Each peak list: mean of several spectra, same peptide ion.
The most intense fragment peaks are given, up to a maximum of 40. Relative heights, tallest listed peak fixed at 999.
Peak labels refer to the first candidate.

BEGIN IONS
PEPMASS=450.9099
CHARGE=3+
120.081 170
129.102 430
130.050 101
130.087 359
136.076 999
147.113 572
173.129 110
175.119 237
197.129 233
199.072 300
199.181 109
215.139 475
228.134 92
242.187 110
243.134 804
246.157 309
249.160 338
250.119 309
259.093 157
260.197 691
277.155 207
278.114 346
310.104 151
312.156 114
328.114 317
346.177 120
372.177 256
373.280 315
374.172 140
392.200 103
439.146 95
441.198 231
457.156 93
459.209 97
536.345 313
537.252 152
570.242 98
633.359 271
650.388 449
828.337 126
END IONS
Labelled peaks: y1+ +K = 147.113; y2+ +L = 260.197; y3+ +L = 373.280; y4+ +Y = 536.345; y5+ +N = 650.388; b2+ +IE = 243.134; b3+ +E = 372.177; b4+ +S = 459.209; y1-H2O+ = 129.102; y1-NH3+ = 130.087; y2-H2O+ = 242.187; y5-NH3+ = 633.359; b4-H2O+ = 441.198; b5-H2O+ = 570.242; a2+ = 215.139; int IN = 228.134; int YL-CO = 249.160; int NY-CO = 250.119; int EE = 259.093; int YL = 277.155; int NY = 278.114; imm Y = 136.076
Matches:
1) IEESEINYLLK 99%
Modifications: none
Bonds covered: 8 of 10
Residues whose order the peaks leave open: I1-E2, E5-I6

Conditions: The origin of the sample is Escherichia coli. Dissociation method: HCD.